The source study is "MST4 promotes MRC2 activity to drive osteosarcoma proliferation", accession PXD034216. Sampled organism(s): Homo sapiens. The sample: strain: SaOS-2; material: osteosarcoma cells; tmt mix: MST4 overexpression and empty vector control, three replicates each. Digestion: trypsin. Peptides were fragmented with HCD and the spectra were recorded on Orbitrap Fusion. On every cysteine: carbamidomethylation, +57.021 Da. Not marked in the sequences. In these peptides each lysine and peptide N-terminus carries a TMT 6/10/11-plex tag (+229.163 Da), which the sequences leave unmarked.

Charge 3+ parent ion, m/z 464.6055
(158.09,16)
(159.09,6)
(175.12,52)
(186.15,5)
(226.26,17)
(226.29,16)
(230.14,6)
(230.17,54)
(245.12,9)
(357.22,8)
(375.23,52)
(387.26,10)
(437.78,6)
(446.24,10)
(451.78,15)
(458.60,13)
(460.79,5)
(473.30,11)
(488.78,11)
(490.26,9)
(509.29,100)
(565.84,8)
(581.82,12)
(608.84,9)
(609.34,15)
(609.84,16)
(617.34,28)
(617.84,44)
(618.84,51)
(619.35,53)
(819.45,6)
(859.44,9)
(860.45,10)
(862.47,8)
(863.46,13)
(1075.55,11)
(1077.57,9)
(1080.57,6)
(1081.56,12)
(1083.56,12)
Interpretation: WKEDLSR - 0.99
Formula: C57[13C]8H104N14[15N]2O17 | Monoisotopic mass: 1390.7974 Da | Precursor error: -2.0 ppm | Matched intensity: 52% | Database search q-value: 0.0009 | Protein: Ribosome biogenesis protein BMS1 homolog (BMS1, Q14692) | Residues: 667-673 | Protein's organism: Homo sapiens | Measured neutral mass: 1390.795 Da
Interpreted peaks:
* 158.09 = y1-NH3
* 159.09 = W immonium
* 175.12 = y1
* 230.17 = intact tag
* 245.12 = y2-NH3
* 357.22 = y3-H2O
* 375.23 = y3
* 387.26 = b2 2+
* 451.78 = b3 2+
* 458.60 = precursor-H2O 3+
* 488.78 = y6 2+
* 490.26 = y4
* 509.29 = b4 2+
* 565.84 = b5 2+
* 609.34 = b6 2+
* 609.84 = b6 2+ M+1